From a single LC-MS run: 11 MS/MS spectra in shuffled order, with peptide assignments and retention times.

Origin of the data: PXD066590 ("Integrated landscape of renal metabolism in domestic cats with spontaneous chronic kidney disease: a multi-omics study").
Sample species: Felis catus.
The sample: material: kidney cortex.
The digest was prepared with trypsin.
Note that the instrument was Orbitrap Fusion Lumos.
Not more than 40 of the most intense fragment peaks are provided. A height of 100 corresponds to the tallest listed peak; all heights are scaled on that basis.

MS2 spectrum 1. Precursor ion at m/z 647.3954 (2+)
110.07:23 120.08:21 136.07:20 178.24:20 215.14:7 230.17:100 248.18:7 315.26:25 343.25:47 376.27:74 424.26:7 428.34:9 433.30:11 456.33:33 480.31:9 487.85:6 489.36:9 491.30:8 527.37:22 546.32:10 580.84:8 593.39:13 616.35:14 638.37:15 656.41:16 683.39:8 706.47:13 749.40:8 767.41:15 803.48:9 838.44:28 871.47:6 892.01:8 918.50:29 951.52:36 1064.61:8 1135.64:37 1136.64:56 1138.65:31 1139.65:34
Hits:
  [+229.1629]-LLAEFDK[+229.1629] (confident, 99%)
Peak annotations: imm. F at 120.08, whole tag at 230.17, a1 at 315.26, b1 at 343.25, y1 at 376.27, a2 at 428.34, b2 at 456.33, y2 at 491.30, b3 at 527.37, y3 at 638.37, b4 at 656.41, y4-H2O at 749.40, y4 at 767.41, b5 at 803.48, y5 at 838.44, b6 at 918.50, y6 at 951.52
Eluted at 121.0 min

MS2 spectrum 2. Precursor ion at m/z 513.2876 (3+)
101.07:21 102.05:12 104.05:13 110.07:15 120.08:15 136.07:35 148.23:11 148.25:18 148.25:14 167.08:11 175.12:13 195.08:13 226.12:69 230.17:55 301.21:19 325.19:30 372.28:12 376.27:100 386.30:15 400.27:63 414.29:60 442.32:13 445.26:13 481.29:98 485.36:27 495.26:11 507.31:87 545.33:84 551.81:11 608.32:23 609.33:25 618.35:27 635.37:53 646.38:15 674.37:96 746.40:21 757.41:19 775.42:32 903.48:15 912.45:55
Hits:
  [+229.1629]-ALMETQQMK[+229.1629] (confident, 99%)
Peak annotations: imm. Q at 101.07, imm. E at 102.05, imm. M at 104.05, whole tag at 230.17, b1 at 301.21, y1 at 376.27, a2 at 386.30, b2 at 414.29, y2 at 507.31, b3 at 545.33, y3-NH3 at 618.35, y3 at 635.37, a4 at 646.38, b4 at 674.37, y4-NH3 at 746.40, b5-H2O at 757.41, b5 at 775.42, b6 at 903.48
Eluted at 59.4 min

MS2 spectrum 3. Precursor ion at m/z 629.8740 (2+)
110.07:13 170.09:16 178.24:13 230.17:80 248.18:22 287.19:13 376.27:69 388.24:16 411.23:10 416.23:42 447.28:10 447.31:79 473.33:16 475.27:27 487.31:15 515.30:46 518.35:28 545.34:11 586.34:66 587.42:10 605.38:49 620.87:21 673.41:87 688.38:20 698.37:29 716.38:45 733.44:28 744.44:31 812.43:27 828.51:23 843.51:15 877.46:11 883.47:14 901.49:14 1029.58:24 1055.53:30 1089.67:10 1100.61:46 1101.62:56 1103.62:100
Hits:
  [+229.1629]-GEVAPEAK[+229.1629] (confident, 99%)
Peak annotations: whole tag at 230.17, b1 at 287.19, y1 at 376.27, a2 at 388.24, b2 at 416.23, y2 at 447.31, a3 at 487.31, b3 at 515.30, b4 at 586.34, precursor-H2O 2+ at 620.87, y4 at 673.41, y5 at 744.44, b6 at 812.43, y6 at 843.51, b7 at 883.47
Eluted at 27.6 min

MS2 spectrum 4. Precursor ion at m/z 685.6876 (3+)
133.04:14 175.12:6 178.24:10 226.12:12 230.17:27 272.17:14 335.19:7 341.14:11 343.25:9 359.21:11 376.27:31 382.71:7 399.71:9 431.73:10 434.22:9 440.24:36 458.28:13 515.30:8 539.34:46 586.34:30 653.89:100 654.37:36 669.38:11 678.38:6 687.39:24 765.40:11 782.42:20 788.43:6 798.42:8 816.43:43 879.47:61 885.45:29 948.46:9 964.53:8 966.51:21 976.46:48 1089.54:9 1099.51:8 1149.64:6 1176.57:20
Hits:
  [+229.1629]-EVGATEC[+57.0215]ISPQDYK[+229.1629] (confident, 99%)
Peak annotations: imm. C(cam) at 133.04, internal PQ at 226.12, whole tag at 230.17, internal PQD at 341.14, b1 at 359.21, y1 at 376.27, y4-H2O 2+ at 382.71, y5-NH3 2+ at 431.73, y5 2+ at 440.24, b2 at 458.28, b3 at 515.30, y2 at 539.34, b4 at 586.34, y3 at 654.37, b5-H2O at 669.38, b5 at 687.39, y4-NH3 at 765.40, y4 at 782.42, a6 at 788.43, b6-H2O at 798.42, b6 at 816.43, y5 at 879.47, a7 at 948.46, y6 at 966.51, b7 at 976.46, b8 at 1089.54, b9 at 1176.57
Eluted at 77.3 min

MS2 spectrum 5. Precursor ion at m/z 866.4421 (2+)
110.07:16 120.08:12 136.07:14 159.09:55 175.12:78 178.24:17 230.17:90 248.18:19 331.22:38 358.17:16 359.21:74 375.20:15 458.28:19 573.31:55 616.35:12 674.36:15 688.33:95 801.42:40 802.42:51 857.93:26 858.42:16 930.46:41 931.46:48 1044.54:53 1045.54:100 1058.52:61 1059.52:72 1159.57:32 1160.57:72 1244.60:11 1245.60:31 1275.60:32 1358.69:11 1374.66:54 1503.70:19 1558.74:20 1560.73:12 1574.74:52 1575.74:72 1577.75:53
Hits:
  [+229.1629]-EVDDLEQWIAER (confident, 99%)
Peak annotations: imm. W at 159.09, y1 at 175.12, whole tag at 230.17, a1 at 331.22, y3-NH3 at 358.17, b1 at 359.21, y3 at 375.20, b2 at 458.28, b3 at 573.31, y5 at 674.36, b4 at 688.33, b5 at 801.42, y6 at 802.42, b6 at 930.46, y7 at 931.46, y8 at 1044.54, b7 at 1058.52, b7 13C at 1059.52, y9 at 1159.57, b8 at 1244.60
Eluted at 143.3 min

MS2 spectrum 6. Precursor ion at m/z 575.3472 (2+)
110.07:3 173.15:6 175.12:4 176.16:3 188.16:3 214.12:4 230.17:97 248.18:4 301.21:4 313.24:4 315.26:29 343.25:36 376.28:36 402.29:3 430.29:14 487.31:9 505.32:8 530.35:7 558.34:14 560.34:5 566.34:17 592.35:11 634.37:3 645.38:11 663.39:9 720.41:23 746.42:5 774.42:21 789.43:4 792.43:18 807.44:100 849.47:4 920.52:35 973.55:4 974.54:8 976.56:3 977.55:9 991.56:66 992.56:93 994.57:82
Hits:
  [+229.1629]-ISGASEK[+229.1629] (confident, 99%)
Peak annotations: whole tag at 230.17, a1 at 315.26, b1 at 343.25, y1 at 376.28, a2 at 402.29, b2 at 430.29, b3 at 487.31, y2 at 505.32, a4 at 530.35, b4 at 558.34, precursor-H2O 2+ at 566.34, y3 at 592.35, b5 at 645.38, y4 at 663.39, y5 at 720.41, a6 at 746.42, b6 at 774.42, y6-H2O at 789.43, y6 at 807.44
Eluted at 26.8 min

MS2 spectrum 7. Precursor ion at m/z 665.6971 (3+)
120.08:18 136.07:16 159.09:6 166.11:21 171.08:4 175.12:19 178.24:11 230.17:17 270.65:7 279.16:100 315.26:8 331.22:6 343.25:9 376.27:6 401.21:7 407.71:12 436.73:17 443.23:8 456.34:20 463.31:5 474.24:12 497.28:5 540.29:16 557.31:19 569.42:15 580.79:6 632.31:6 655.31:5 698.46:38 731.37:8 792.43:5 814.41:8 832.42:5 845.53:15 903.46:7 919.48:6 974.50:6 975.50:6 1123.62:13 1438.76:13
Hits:
  [+229.1629]-LLIEFYDSLDPERR (confident, 99%)
Peak annotations: imm. F at 120.08, imm. Y at 136.07, y2 2+ at 166.11, y1 at 175.12, whole tag at 230.17, y4-NH3 2+ at 270.65, y4 2+ at 279.16, a1 at 315.26, y2 at 331.22, b1 at 343.25, y7 2+ at 436.73, b2 at 456.34, y4-NH3 at 540.29, y4 at 557.31, b3 at 569.42, y5-NH3 at 655.31, b4 at 698.46, b5 at 845.53, b7 at 1123.62, b10 at 1438.76
Eluted at 150.6 min

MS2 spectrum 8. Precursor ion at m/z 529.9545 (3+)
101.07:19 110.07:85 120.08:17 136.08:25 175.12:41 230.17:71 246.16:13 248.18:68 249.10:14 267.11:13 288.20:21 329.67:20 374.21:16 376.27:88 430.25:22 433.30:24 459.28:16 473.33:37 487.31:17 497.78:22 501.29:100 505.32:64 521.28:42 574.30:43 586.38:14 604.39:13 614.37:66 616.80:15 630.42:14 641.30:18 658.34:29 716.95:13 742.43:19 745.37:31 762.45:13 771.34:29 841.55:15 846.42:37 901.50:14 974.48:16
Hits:
  [+229.1629]-AEAIQTSHFQAR (confident, 99%)
Peak annotations: imm. Q at 101.07, imm. H at 110.07, imm. F at 120.08, y1 at 175.12, whole tag at 230.17, y2 at 246.16, y5 2+ at 329.67, y3 at 374.21, b2 at 430.25, b3 at 501.29, y4 at 521.28, a4 at 586.38, b4 at 614.37, y5 at 658.34, b5 at 742.43, y6 at 745.37, y7 at 846.42, y8 at 974.48
Eluted at 27.3 min

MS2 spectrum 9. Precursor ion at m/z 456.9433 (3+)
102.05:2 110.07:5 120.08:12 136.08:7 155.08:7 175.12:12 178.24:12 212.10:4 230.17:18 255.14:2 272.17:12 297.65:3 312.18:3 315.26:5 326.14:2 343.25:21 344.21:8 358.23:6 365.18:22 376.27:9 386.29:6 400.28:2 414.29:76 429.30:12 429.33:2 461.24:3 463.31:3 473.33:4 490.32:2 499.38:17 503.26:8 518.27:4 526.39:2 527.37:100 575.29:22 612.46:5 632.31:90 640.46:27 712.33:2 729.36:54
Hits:
  [+229.1629]-LAIIPGGGGTQR (confident, 99%)
Peak annotations: internal PG at 155.08, y1 at 175.12, internal PGG at 212.10, whole tag at 230.17, a1 at 315.26, internal PGGGG at 326.14, b1 at 343.25, y8 2+ at 365.18, a2 at 386.29, b2 at 414.29, y4 at 461.24, a3 at 499.38, y5 at 518.27, b3 at 527.37, y6 at 575.29, a4 at 612.46, y7 at 632.31, b4 at 640.46, y8-NH3 at 712.33, y8 at 729.36
Eluted at 77.5 min

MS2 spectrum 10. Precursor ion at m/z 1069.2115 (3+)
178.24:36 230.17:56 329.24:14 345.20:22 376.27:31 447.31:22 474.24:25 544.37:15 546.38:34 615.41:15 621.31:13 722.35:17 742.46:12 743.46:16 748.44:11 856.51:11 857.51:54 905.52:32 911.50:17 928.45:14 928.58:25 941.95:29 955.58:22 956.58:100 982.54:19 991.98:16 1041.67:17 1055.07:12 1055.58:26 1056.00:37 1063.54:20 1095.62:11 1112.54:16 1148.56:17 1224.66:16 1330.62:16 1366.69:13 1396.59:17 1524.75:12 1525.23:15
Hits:
  [+229.1629]-DEFTNTC[+57.0215]PSDK[+229.1629]EVEIAYSDVAK[+229.1629] (confident, 99%)
Peak annotations: whole tag at 230.17, b1 at 345.20, y1 at 376.27, y2 at 447.31, b2 at 474.24, y3 at 546.38, b3 at 621.31, b4 at 722.35, y5 at 748.44, y12 2+ at 905.52, y6 at 911.50, b12 2+ at 941.95, y7 at 982.54, y15 2+ at 1055.07, y15 2+ 13C at 1055.58, b14 2+ at 1056.00, precursor-NH3 3+ at 1063.54, y8 at 1095.62, b15 2+ at 1112.54, y9 at 1224.66, b19 2+ at 1330.62, y20 2+ at 1366.69, b10 at 1396.59
Eluted at 118.8 min

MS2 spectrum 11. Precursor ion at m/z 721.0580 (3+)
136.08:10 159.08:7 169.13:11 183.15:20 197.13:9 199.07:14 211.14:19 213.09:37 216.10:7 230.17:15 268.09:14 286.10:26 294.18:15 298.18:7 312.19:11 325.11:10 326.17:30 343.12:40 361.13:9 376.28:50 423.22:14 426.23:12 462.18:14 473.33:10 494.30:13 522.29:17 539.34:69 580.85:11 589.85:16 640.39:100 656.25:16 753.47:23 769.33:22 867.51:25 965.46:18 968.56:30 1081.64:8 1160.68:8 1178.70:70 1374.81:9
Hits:
  [+42.0106]-SSSGTPDLPVPLTNLTYK[+229.1629] (confident, 99%)
Peak annotations: imm. Y at 136.08, internal GT at 159.08, internal PV-CO at 169.13, internal LP-CO at 183.15, internal PV at 197.13, b2-H2O at 199.07, internal LP at 211.14, internal PD at 213.09, internal TN at 216.10, whole tag at 230.17, b3-H2O at 286.10, internal PVP at 294.18, internal PLT at 312.19, internal PDL at 326.17, b4-H2O at 343.12, b4 at 361.13, y1 at 376.28, internal PDLP at 423.22, internal PLTN at 426.23, b5 at 462.18, internal PDLPV at 522.29, y2 at 539.34, y8-H2O 2+ at 580.85, y8 2+ at 589.85, y3 at 640.39, b7-H2O at 656.25, y4 at 753.47, b8-H2O at 769.33, y5 at 867.51, b10-H2O at 965.46, y6 at 968.56, y7 at 1081.64, y8-H2O at 1160.68, y8 at 1178.70, y10 at 1374.81
Eluted at 154.3 min